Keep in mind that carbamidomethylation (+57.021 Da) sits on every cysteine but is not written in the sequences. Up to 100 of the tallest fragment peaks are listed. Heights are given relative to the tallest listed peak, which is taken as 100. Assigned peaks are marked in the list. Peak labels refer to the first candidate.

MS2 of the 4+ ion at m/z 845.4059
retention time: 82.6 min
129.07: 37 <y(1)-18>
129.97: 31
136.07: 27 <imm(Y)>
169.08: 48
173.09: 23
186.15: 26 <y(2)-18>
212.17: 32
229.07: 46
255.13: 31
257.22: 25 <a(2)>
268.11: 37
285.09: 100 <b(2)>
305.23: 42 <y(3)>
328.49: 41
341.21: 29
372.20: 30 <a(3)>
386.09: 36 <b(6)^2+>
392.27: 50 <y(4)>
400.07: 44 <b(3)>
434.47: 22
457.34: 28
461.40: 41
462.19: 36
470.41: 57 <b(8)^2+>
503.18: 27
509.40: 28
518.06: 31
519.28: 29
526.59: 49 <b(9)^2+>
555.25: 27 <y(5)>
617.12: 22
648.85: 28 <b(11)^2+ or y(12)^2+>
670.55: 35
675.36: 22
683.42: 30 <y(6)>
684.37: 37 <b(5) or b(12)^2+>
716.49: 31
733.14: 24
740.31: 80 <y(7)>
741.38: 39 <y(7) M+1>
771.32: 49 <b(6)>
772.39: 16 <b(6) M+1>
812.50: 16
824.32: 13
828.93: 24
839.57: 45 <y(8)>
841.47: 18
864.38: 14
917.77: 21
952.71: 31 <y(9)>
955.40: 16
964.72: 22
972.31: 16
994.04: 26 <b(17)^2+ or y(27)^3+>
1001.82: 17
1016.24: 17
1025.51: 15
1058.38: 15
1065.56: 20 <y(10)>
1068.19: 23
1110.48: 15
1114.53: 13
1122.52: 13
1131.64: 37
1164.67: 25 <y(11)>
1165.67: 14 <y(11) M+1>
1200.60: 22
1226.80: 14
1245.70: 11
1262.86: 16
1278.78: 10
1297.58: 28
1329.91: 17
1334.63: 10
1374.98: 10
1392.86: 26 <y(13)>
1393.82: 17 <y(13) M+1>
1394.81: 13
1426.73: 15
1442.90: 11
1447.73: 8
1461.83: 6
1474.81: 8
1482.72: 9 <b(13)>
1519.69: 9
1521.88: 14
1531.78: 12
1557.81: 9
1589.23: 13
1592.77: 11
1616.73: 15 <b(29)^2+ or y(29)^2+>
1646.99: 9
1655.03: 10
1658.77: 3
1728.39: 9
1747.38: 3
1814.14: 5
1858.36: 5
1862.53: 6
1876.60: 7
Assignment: FHDFHSPALEDADFDNKPMVLLVGQYSTGK
Confidence in the match: near certain, 99%
Molecular formula: C153H224N38O47S | Theoretical neutral mass: 3377.6027 Da | Backbone bonds with an ion: 16 of 29 | Neutral mass: 3377.594 Da | Order taken from the database: F1-H2, F4-S6, P7-A8, E10-D13, F14-K17, P18-M19, T28-K30

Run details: The sample under study is from Danio rerio. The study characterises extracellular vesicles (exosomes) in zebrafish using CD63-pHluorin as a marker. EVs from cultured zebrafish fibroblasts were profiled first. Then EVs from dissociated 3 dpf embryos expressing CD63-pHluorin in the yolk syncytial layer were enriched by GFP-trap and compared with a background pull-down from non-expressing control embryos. Cleaved with trypsin. Spectra were acquired by HCD fragmentation; the instrument was LTQ Orbitrap. Fragment m/z values are accurate only to about 0.5.